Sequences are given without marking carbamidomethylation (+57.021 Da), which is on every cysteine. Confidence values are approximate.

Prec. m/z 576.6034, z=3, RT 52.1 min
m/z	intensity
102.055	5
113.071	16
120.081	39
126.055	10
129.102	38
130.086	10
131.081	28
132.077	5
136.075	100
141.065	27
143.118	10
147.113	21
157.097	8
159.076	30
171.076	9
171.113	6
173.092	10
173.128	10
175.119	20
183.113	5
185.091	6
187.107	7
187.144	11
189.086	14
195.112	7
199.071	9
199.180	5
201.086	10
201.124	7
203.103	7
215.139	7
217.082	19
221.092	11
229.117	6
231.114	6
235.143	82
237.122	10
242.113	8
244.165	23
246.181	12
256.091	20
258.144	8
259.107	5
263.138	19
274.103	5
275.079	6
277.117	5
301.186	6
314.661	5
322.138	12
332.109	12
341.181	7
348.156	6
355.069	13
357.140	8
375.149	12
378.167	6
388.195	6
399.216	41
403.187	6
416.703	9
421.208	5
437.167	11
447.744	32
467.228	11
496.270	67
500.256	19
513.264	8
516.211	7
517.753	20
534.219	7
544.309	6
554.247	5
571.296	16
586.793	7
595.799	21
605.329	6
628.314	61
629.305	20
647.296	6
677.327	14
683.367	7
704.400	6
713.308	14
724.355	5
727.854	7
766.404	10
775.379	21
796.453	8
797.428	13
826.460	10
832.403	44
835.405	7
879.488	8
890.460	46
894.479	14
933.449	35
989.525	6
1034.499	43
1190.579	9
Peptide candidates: {"GTDTYGVTTGFGATSHR": "firm"}
Formula: C73H110N22O27
Monoisotopic mass: 1726.7911 Da
Cleavages seen: 12 of 16
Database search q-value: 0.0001
Peak labels:
- 120.081: F immonium
- 129.102: int(GV-CO)
- 131.081: a2
- 136.075: Y immonium
- 141.065: b2-H2O
- 157.097: int(GV)
- 159.076: b2
- 171.076: int(TS-H2O)
- 173.092: int(AT)
- 173.128: int(VT-CO)
- 175.119: y1
- 183.113: int(VT-H2O)
- 185.091: int(TT-H2O)
- 189.086: int(TS)
- 199.071: int(TD-H2O)
- 201.124: int(VT)
- 203.103: int(TT)
- 217.082: int(TD)
- 221.092: int(YG)
- 256.091: b3-H2O
- 258.144: int(GVT)
- 274.103: b3
- 314.661: y6^2+
- 322.138: int(TYG)
- 357.140: b4-H2O
- 375.149: b4
- 388.195: y7^2+
- 416.703: y8^2+
- 421.208: int(TYGV)
- 437.167: int(DTYG)
- 467.228: y9^2+
- 500.256: y4
- 517.753: y10^2+
- 571.296: y5
- 586.793: y12-H2O^2+
- 595.799: y12^2+
- 628.314: y6
- 677.327: y13^2+
- 727.854: y14^2+
- 775.379: y7
- 832.403: y8
- 933.449: y9
- 1034.499: y10
- 1190.579: y12

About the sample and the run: Organism: Marchantia polymorpha. Proteins were cut into peptides with trypsin. MS/MS on Q Exactive Plus, fragmentation by HCD.